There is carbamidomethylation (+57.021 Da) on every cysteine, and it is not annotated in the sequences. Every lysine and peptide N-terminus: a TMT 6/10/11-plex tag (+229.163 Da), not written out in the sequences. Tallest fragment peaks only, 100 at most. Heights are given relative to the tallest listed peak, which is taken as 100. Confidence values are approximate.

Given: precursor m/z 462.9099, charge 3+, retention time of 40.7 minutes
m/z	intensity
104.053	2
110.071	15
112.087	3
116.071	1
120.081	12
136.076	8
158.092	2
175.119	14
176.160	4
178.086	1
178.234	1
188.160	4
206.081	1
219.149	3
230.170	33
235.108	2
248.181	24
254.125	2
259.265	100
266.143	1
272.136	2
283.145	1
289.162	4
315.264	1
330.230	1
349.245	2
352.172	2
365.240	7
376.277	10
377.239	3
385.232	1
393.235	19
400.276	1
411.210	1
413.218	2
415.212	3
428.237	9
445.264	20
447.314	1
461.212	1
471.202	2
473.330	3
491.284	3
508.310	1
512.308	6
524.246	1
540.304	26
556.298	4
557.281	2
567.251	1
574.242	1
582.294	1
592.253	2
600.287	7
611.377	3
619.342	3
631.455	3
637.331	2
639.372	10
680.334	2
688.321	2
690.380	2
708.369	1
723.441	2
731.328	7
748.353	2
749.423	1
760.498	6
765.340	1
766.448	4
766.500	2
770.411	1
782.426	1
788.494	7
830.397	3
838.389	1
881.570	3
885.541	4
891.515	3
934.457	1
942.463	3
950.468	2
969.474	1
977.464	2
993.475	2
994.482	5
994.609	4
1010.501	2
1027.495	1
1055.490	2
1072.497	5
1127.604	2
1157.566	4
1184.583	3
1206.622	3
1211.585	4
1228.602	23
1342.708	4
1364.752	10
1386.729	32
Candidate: YFVMGDNRR (prob. 95%)
Molecular formula: C58[13C]4H96N17[15N]O16S
Calculated monoisotopic mass: 1385.7077 Da
Error: +0.1 ppm
Bonds covered: 6 of 8
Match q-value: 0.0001
Taxon: Bacillus subtilis
Neutral mass: 1385.708 Da
Order not fixed by the main ion series: G5-D6, N7-R8
Explained peaks: 104.05 [imm(M)], 112.09 [imm(R-NH3)], 120.08 [imm(F)], 136.08 [imm(Y)], 158.09 [y1-NH3], 175.12 [y1], 230.17 [cleaved tag], 272.14 [y4-NH3(2+)], 283.15 [y7(3+)], 365.24 [a1], 393.24 [b1], 415.21 [y7-H2O(2+)], 428.24 [y3-NH3], 445.26 [y3], 512.31 [a2], 540.30 [b2], 600.29 [y5-NH3], 611.38 [a3], 639.37 [b3], 731.33 [y6-NH3], 748.35 [y6], 770.41 [b4], 830.40 [y7-NH3], 942.46 [b6], 977.46 [y8-NH3], 994.48 [y8]

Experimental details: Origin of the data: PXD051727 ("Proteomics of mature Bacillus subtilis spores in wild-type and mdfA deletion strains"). Sample source (organism): Bacillus subtilis PY79. Experimental condition: strain: PY79; material: mature spores; extract: high pH reversed-phase peptide fraction; fraction: 6. Peptides were generated by digestion with trypsin. Acquisition instrument: Orbitrap Fusion.